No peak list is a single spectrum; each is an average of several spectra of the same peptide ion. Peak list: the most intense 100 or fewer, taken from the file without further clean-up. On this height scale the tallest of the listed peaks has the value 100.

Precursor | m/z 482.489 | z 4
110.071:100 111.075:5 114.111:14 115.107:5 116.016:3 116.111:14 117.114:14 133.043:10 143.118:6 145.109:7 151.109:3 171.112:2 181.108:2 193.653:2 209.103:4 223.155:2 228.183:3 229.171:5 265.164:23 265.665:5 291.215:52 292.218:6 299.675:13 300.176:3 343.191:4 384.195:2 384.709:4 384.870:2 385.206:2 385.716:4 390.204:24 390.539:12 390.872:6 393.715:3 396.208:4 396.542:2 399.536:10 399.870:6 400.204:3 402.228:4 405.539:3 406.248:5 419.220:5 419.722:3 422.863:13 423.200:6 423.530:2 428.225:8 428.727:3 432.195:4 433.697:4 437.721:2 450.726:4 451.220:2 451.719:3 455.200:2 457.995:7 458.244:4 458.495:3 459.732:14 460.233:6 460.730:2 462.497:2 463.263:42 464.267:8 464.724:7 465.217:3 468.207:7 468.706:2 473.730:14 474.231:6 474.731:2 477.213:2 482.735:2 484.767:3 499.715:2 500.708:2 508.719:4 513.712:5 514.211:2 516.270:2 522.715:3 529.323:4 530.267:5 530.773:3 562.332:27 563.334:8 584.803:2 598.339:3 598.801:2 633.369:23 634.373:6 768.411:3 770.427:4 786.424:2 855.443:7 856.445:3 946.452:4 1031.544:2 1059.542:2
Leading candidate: (+144.10)-RLDS(+79.97)STC(+57.02)LHAVGDK(+144.10), high
Mods: an iTRAQ 4-plex tag on the N-terminus, phosphorylation on S4, carbamidomethylation on C7 and an iTRAQ 4-plex tag on K14
Theoretical neutral mass: 1925.9274 Da
Organism: Mus musculus
Order not fixed by the main ion series: L2-D3, S4-C7, G12-D13
Assigned peaks: 291.215 (y1), 463.263 (y3), 562.332 (y4), 633.369 (y5), 770.427 (y6), 385.716 (y6^2), 151.109 (b1^2), 529.323 (b3), 265.164 (b3^2), 522.715 (b7^2), 432.195 (b9^3), 598.339 (b4-H3PO4), 299.675 (b4-H3PO4^2), 343.191 (b5-H3PO4^2), 786.424 (b6-H3PO4), 393.715 (b6-H3PO4^2), 433.697 (b6-H2O^2), 946.452 (b7-H3PO4), 473.730 (b7-H3PO4^2), 513.712 (b7-H2O^2), 1059.542 (b8-H3PO4), 530.267 (b8-H3PO4^2), 598.801 (b9-H3PO4^2), 457.995 (precursor-H3PO4^4), 143.118 (AV-CO internal), 171.112 (AV internal), 181.108 (HA-CO internal), 209.103 (HA internal), 110.071 (H immonium), 133.043 (C(cam) immonium), 145.109 (cleaved tag), 114.111 (reporter), 115.107 (reporter), 116.111 (reporter), 117.114 (reporter), 111.075 (H immonium M+1), 265.665 (b3^2 M+1), 292.218 (y1 M+1), 300.176 (b4-H3PO4^2 M+1), 458.244 (precursor-H3PO4^4 M+1), 458.495 (precursor-H3PO4^4 M+2), 464.267 (y3 M+1), 474.231 (b7-H3PO4^2 M+1), 474.731 (b7-H3PO4^2 M+2), 514.211 (b7-H2O^2 M+1), 530.773 (b8-H3PO4^2 M+1), 563.334 (y4 M+1), 634.373 (y5 M+1)

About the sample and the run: Sample source (organism): Mus musculus. The peptide ions were fragmented by HCD.